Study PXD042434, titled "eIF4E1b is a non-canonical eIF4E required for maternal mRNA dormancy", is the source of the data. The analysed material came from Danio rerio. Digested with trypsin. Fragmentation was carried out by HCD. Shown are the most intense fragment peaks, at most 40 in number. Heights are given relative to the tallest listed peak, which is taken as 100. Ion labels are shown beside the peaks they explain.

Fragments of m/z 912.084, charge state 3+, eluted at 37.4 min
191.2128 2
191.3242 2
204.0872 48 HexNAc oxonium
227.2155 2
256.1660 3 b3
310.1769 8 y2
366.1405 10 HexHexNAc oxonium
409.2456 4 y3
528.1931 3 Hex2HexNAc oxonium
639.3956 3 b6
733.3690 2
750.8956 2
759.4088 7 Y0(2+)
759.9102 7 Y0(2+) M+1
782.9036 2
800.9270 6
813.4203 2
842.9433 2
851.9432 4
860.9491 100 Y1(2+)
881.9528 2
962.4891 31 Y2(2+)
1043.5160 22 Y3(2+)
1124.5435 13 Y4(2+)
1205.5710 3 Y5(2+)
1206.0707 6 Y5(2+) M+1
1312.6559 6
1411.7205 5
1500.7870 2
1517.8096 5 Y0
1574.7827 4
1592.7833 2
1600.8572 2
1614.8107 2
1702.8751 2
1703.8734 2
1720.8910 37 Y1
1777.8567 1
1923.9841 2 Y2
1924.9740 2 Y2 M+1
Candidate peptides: {"GVVINRPN[Glycan:HexNAc2Hex5]GSDVYK": 0.90}
Modifications: an N-glycan of composition HexNAc2Hex5 on N8
Theoretical neutral mass: 2733.2227 Da
Intensity explained: 85%
Bonds covered: 4 of 13
Species: Danio rerio
Measured neutral mass: 2733.230 Da